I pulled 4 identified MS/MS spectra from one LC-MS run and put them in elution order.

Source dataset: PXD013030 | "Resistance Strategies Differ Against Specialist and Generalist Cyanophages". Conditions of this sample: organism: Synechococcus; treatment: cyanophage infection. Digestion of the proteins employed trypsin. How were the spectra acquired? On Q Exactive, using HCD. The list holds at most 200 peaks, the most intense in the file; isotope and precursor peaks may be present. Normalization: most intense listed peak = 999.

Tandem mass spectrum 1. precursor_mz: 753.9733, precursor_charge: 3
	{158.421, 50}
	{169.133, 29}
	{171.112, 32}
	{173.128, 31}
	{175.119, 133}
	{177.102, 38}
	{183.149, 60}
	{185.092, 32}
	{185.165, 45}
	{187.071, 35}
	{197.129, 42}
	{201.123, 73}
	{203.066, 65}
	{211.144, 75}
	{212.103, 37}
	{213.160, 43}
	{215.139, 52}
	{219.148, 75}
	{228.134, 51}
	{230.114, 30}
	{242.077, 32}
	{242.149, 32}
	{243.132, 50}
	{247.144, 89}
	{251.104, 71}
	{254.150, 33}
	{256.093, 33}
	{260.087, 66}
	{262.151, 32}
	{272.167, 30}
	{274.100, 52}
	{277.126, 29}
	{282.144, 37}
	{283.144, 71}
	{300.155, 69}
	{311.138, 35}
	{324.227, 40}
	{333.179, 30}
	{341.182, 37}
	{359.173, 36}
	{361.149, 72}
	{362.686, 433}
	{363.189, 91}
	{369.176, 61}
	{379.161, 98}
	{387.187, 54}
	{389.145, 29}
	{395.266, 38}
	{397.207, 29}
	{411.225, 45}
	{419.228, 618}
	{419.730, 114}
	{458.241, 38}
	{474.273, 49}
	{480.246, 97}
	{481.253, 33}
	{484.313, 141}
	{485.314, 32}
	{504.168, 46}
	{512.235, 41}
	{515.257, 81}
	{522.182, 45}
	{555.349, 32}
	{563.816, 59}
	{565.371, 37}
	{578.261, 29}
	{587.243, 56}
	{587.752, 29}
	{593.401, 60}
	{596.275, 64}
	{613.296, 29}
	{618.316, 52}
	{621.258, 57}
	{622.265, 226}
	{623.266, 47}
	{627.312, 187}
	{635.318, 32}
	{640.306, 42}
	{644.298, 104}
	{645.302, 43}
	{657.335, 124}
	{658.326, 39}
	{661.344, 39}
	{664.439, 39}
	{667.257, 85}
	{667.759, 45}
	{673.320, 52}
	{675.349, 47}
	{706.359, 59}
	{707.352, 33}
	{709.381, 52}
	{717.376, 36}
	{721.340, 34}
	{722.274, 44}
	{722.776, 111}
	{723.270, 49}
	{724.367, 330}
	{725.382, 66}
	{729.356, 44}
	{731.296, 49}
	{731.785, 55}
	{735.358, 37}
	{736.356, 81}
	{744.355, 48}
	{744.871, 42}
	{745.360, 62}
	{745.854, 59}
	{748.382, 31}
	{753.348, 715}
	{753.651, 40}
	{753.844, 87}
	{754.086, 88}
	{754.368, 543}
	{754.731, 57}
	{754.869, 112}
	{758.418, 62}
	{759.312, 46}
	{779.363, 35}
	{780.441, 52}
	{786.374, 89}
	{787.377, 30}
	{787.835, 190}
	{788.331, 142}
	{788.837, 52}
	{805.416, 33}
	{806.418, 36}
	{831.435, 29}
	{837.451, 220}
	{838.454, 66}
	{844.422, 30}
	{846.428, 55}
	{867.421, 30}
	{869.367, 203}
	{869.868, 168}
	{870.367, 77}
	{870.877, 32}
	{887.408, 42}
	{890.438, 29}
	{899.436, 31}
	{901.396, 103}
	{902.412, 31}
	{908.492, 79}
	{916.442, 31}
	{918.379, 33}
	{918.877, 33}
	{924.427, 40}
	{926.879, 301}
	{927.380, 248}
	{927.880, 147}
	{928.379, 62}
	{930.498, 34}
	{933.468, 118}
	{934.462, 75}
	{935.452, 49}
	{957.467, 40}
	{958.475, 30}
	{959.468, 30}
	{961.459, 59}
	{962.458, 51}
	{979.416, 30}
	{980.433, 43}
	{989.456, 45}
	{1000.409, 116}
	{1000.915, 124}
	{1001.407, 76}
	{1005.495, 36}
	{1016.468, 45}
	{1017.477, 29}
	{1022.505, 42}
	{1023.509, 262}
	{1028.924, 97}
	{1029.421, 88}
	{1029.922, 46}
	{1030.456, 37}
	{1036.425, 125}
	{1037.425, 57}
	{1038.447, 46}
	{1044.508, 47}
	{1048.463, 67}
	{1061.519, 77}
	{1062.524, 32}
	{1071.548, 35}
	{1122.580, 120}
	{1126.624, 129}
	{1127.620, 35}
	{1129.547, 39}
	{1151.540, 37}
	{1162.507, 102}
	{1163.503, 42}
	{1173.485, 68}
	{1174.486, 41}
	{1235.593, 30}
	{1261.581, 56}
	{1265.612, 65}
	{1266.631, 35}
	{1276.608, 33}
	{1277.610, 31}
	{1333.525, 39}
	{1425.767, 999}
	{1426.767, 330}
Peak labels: y1 = 175.12 | y4 = 458.24 | y5 = 515.26 | y6 = 644.30 | y9 = 979.42 | y10 = 1036.43 | y11 = 1173.49 | y11^2 = 587.24 | y12 = 1333.53 | y12^2 = 667.26 | y13^2 = 731.30 | y14^2 = 787.84 | y15^2 = 869.37 | y16^2 = 926.88 | y17^2 = 1000.41 | y18^2 = 1028.92 | b2 = 203.07 | b3 = 260.09 | b5 = 522.18 | y13-17^2 = 722.78 | b3-18 = 242.08 | b4-18 = 389.15 | b5-18 = 504.17 | internal GPG = 212.10 | y6+i = 645.30 | y12^2+i = 667.76 | y14^2+i = 788.33 | y14^2+2i = 788.84 | y15^2+i = 869.87 | y15^2+2i = 870.37 | y16^2+i = 927.38 | y16^2+2i = 927.88 | y16^2+3i = 928.38 | y17^2+i = 1000.92 | y18^2+i = 1029.42 | y18^2+2i = 1029.92 | y10+i = 1037.43 | y11+i = 1174.49
Possible sequences:
1) SN(+0.98)GFDYLQC(+57.02)HGGYDEGPGER at M+1, 0.90
Elemental formula: C95H131N27O36S; Observed mass: 2258.898 Da (M+1 peak)

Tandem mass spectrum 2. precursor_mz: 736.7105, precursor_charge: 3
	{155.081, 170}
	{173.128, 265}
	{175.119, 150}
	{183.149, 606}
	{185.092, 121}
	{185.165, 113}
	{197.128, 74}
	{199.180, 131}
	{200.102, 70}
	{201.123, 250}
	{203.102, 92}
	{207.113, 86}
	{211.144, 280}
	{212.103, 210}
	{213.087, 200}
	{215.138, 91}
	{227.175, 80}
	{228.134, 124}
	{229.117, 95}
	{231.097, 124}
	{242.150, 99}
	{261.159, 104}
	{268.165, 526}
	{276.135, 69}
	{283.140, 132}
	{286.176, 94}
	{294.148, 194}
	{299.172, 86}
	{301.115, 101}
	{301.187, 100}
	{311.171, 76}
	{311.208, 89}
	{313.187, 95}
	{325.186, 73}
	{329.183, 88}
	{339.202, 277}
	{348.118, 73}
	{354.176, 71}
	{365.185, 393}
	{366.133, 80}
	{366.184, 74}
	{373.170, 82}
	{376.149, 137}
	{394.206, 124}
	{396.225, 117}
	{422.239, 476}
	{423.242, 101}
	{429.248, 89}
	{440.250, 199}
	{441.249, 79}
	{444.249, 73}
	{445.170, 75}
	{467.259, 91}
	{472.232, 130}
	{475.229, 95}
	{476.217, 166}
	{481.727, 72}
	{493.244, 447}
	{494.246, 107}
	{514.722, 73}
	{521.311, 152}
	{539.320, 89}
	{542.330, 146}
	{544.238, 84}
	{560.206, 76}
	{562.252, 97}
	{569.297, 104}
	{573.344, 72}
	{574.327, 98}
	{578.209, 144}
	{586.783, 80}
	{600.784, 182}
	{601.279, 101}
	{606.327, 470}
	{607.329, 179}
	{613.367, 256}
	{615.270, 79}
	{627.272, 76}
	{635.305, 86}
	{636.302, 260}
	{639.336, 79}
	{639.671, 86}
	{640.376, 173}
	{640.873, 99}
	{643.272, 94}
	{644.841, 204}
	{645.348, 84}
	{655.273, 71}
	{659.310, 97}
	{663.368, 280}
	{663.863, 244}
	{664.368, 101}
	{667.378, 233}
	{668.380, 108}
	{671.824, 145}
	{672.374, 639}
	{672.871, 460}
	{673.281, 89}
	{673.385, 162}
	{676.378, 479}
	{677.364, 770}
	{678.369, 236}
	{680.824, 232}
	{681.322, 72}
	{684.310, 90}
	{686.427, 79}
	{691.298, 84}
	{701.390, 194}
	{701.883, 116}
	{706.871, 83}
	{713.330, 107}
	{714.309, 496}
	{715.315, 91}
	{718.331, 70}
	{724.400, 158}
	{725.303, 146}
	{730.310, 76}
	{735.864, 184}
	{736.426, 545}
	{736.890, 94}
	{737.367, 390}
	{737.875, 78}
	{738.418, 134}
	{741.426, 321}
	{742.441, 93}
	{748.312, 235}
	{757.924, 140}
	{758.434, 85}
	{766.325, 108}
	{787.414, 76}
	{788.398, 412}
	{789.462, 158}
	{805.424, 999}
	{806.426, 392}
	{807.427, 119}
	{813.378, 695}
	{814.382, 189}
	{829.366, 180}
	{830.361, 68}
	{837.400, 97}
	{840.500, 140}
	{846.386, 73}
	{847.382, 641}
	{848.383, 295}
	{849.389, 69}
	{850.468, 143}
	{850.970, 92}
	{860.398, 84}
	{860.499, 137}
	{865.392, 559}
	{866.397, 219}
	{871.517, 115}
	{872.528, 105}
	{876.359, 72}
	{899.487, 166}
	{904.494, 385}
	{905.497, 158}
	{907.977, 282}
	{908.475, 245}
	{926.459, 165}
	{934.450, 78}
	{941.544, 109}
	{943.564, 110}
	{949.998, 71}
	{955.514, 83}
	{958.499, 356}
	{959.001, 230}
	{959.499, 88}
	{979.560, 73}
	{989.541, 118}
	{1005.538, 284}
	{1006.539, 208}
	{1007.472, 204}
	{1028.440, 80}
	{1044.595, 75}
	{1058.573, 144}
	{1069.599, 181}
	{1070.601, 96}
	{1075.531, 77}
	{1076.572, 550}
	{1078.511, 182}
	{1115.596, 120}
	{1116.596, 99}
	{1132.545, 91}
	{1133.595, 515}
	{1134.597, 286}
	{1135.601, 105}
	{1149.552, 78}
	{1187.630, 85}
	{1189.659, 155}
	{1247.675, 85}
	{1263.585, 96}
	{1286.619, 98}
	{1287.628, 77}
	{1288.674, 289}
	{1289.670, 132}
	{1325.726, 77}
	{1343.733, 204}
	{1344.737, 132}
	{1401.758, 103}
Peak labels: y2 = 294.15 | y3 = 365.19 | y4 = 493.24 | y5 = 606.33 | y6 = 677.36 | y7 = 805.42 | y8 = 904.49 | y9 = 1005.54 | y10 = 1076.57 | y11 = 1133.60 | y13 = 1343.73 | y13^2 = 672.37 | y17^2 = 850.47 | b2 = 231.10 | b7 = 766.33 | b8 = 865.39 | b10 = 1075.53 | b11 = 1132.55 | y2-18 = 276.14 | y3-64 = 301.19 | y4-64 = 429.25 | y4-18 = 475.23 | y4-17 = 476.22 | y5-64 = 542.33 | y6-64 = 613.37 | y7-64 = 741.43 | y7-17 = 788.40 | y9-64 = 941.54 | y10-18 = 1058.57 | y11-64 = 1069.60 | y11-18 = 1115.60 | y13-18 = 1325.73 | y13-64^2 = 640.38 | y13-18^2 = 663.37 | b2-18 = 213.09 | b3-18 = 376.15 | b5-18 = 578.21 | b6-18 = 691.30 | b7-18 = 748.31 | b8-18 = 847.38 | b13-18 = 1286.62 | a2 = 203.10 | a8 = 837.40 | internal SL-28 = 173.13 | internal PI-28 = 183.15 | internal VP = 197.13 | internal QA = 200.10 | internal SL = 201.12 | internal PI = 211.14 | internal VQ = 228.13 | internal IQ = 242.15 | internal PIG = 268.17 | internal VQA = 299.17 | internal TVQ-18 = 311.17 | internal QAI = 313.19 | internal TVQ = 329.18 | internal PIGA = 339.20 | internal N(+0.98)SLG = 373.17 | internal PIGAT = 440.25 | internal PIGATV = 539.32 | y4+i = 494.25 | y5+i = 607.33 | y13-64^2+i = 640.87 | y13^2+i = 672.87 | y6+i = 678.37 | y7+i = 806.43 | y7+2i = 807.43 | b8-18+i = 848.38 | b8-18+2i = 849.39 | y17^2+i = 850.97 | b8+i = 866.40 | y8+i = 905.50 | y9+i = 1006.54 | y11-64+i = 1070.60 | y11-18+i = 1116.60 | y11+i = 1134.60 | y11+2i = 1135.60 | b13-18+i = 1287.63 | y13+i = 1344.74
Possible sequences:
1) ETYN(+0.98)SLGVPIGATVQAIQAM(+15.99)K, 0.95
Elemental formula: C96H158N24O33S; Observed mass: 2207.110 Da

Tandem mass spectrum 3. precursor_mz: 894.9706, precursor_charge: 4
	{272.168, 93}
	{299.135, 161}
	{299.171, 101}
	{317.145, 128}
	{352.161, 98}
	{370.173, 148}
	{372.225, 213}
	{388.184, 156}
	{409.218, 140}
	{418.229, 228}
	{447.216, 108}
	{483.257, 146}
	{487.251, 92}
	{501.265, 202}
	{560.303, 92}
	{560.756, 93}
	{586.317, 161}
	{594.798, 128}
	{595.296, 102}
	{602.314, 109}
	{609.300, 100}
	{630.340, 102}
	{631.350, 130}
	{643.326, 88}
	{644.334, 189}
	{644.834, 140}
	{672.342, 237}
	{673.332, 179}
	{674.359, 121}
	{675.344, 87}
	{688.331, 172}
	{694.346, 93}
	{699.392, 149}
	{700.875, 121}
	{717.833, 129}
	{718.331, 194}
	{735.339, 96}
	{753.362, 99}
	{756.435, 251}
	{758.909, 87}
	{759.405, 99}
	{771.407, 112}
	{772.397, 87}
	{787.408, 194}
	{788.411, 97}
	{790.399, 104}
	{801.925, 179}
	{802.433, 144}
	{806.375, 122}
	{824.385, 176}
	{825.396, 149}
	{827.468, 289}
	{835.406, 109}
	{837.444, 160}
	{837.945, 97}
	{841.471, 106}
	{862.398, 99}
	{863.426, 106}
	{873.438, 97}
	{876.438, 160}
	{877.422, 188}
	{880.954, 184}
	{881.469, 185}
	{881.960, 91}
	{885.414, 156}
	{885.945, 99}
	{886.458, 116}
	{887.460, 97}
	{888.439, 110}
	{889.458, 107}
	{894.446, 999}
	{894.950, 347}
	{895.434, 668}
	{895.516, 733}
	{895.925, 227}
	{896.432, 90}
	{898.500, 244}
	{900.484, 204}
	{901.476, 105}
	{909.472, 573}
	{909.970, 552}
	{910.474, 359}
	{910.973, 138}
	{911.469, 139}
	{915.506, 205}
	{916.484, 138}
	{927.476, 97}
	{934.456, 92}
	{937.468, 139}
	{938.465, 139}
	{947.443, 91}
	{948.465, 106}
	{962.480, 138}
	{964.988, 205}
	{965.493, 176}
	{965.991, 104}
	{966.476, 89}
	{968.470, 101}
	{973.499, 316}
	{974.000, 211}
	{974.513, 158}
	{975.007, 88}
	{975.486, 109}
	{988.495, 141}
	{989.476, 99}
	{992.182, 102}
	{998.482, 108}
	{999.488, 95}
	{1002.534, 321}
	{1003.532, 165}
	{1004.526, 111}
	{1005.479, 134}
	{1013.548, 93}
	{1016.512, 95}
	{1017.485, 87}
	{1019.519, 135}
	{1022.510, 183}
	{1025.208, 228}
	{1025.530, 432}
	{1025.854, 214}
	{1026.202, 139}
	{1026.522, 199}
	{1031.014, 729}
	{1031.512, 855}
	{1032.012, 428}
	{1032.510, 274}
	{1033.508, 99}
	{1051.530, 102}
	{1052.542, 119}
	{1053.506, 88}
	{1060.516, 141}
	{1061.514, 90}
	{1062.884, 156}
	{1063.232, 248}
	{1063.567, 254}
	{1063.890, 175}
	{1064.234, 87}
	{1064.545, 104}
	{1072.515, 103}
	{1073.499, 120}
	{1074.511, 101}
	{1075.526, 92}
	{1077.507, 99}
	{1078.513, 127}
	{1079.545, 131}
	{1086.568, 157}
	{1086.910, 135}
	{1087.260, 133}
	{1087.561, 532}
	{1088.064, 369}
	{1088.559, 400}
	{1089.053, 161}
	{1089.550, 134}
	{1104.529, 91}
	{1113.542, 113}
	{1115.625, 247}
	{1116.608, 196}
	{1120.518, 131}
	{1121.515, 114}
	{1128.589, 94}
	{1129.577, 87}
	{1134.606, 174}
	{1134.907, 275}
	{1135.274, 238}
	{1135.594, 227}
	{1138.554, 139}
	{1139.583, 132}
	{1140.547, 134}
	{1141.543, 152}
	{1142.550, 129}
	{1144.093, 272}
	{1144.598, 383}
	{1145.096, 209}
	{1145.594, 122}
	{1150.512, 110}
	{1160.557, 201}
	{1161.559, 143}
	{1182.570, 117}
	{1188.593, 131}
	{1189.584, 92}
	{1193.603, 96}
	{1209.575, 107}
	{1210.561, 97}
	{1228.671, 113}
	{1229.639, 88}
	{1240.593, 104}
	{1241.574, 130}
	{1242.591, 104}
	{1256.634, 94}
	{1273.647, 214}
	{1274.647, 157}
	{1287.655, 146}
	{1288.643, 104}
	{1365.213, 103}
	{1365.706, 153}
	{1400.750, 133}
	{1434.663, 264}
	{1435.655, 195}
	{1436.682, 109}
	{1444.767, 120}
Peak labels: y5 = 674.36 | y8 = 915.51 | y9 = 1002.53 | y10 = 1115.63 | y13 = 1444.77 | y15^2 = 801.93 | y16^2 = 837.44 | y17^2 = 880.95 | y18^2 = 909.47 | y19^2 = 973.50 | y20^2 = 1031.01 | y21^2 = 1087.56 | y22^2 = 1144.09 | y26^2 = 1365.21 | y29^3 = 1025.21 | y30^3 = 1062.88 | y31^3 = 1086.57 | y33^3 = 1134.61 | b4 = 317.15 | b5 = 388.18 | b6 = 501.27 | b7 = 602.31 | b12 = 1188.59 | b12^2 = 594.80 | b13 = 1287.66 | b13^2 = 644.33 | b14 = 1400.75 | b14^2 = 700.88 | y19-17^2 = 964.99 | y20-17^2 = 1022.51 | y22-17^2 = 1135.59 | b4-18 = 299.14 | b5-18 = 370.17 | b6-18 = 483.26 | b11-64 = 1025.53 | b11-17 = 1072.52 | b12^2+i = 595.30 | b13^2+i = 644.83 | y15^2+i = 802.43 | y16^2+i = 837.95 | y18^2+i = 909.97 | y18^2+2i = 910.47 | y18^2+3i = 910.97 | y19-17^2+i = 965.49 | y19-17^2+2i = 965.99 | y19^2+i = 974.00 | y9+i = 1003.53 | y9+2i = 1004.53 | y20^2+i = 1031.51 | y20^2+2i = 1032.01 | y20^2+3i = 1032.51 | y31^3+i = 1086.91 | y21^2+i = 1088.06 | y21^2+2i = 1088.56 | y21^2+3i = 1089.05 | y22^2+i = 1144.60 | y22^2+2i = 1145.10 | y22^2+3i = 1145.59 | y26^2+i = 1365.71
Possible sequences:
1) ATGSAITDKPM(+15.99)VVLIDQGSASASEILSGALQENKR at M+3, 0.95
2) ATGSAITDKP(+15.99)MVVLIDQGSASASEILSGALQENKR at M+3, 0.05
Elemental formula: C150H257N43O55S; Observed mass: 3575.853 Da (M+3 peak)

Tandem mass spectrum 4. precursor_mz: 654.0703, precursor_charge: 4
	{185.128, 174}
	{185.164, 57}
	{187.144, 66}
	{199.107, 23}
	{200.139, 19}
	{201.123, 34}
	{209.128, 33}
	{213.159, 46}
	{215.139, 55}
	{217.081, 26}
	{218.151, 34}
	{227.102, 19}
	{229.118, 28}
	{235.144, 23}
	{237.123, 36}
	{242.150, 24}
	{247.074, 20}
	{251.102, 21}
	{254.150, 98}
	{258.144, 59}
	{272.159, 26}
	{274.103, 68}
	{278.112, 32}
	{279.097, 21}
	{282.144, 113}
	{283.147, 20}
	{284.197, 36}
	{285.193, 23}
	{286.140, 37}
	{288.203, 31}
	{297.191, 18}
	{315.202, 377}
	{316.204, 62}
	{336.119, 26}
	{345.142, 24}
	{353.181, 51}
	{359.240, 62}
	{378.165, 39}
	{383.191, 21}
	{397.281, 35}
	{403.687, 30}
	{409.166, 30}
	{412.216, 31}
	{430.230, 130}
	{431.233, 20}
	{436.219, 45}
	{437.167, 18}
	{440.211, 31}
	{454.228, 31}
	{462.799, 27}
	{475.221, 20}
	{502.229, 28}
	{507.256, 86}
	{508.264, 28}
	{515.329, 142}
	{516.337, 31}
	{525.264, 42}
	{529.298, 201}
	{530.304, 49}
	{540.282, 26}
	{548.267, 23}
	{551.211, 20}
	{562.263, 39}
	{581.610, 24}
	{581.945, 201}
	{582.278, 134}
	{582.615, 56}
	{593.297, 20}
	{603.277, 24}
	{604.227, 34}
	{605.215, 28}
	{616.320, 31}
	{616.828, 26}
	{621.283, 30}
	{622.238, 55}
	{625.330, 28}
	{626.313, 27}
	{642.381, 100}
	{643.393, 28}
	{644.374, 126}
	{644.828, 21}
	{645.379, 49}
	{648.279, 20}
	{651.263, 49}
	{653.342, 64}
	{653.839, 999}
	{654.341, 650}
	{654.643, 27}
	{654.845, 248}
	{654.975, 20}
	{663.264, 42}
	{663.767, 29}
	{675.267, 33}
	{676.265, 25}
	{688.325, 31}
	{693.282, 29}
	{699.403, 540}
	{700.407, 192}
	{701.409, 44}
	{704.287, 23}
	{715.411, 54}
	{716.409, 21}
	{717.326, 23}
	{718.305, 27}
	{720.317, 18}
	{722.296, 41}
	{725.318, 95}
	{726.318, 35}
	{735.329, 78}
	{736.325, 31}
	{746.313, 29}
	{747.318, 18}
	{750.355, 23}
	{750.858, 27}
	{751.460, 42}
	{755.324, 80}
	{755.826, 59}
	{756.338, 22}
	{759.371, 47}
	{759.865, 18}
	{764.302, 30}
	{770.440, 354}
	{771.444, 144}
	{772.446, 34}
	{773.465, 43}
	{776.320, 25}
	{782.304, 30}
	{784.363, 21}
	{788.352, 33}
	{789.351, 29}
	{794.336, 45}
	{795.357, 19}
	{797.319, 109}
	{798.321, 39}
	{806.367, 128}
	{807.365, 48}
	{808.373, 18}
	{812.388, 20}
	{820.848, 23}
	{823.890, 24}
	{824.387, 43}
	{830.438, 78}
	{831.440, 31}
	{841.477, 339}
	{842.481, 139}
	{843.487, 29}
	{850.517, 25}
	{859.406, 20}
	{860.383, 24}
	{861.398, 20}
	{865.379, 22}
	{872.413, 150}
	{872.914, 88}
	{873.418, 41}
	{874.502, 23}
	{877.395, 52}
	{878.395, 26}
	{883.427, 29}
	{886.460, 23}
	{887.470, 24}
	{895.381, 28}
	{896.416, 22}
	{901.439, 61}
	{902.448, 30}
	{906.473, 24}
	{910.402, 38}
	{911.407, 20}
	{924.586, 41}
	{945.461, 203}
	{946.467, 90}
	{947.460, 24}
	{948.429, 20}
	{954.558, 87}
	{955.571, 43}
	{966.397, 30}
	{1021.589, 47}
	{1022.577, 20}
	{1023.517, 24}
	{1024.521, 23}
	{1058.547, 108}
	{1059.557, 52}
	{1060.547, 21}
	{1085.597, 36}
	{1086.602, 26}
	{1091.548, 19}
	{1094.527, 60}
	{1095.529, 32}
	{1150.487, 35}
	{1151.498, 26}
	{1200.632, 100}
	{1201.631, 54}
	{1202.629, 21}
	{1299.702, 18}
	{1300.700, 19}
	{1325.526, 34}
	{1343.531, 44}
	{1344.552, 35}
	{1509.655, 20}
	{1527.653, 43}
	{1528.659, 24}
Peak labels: y2 = 218.15 | y3 = 315.20 | y4 = 430.23 | y5 = 529.30 | y6 = 642.38 | y7 = 699.40 | y8 = 770.44 | y9 = 841.48 | y10 = 954.56 | y11 = 1085.60 | y12 = 1200.63 | y13 = 1299.70 | b2 = 185.13 | b3 = 272.16 | b6 = 621.28 | b7 = 735.33 | b8 = 806.37 | b9 = 877.40 | b12 = 1150.49 | b15 = 1527.65 | y2-18 = 200.14 | y2-17 = 201.12 | y3-18 = 297.19 | y4-18 = 412.22 | b3-18 = 254.15 | b4-18 = 383.19 | b5-18 = 440.21 | b6-18 = 603.28 | b7-18 = 717.33 | b7-17 = 718.31 | b8-18 = 788.35 | b9-18 = 859.41 | b9-17 = 860.38 | b15-18 = 1509.66 | internal IV-28 = 185.16 | internal IV = 213.16 | internal SE = 217.08 | internal AGI = 242.15 | internal DM = 247.07 | internal DY-28 = 251.10 | internal SEG = 274.10 | internal YN = 278.11 | internal DY = 279.10 | internal GDY = 336.12 | internal ATGD = 345.14 | internal DYV = 378.17 | internal SEGY = 437.17 | y3+i = 316.20 | y4+i = 431.23 | y5+i = 530.30 | y7+i = 700.41 | y7+2i = 701.41 | y8+i = 771.44 | y8+2i = 772.45 | b8-18+i = 789.35 | b8+i = 807.37 | b8+2i = 808.37 | y9+i = 842.48 | y9+2i = 843.49 | b9+i = 878.40 | y11+i = 1086.60 | b12+i = 1151.50 | y12+i = 1201.63 | y12+2i = 1202.63 | y13+i = 1300.70 | b15+i = 1528.66
Possible sequences:
1) AISEGYNAATGDYVDMLAAGIVDPAK at M+1, 0.99
Elemental formula: C114H178N28O40S; Observed mass: 2612.252 Da (M+1 peak)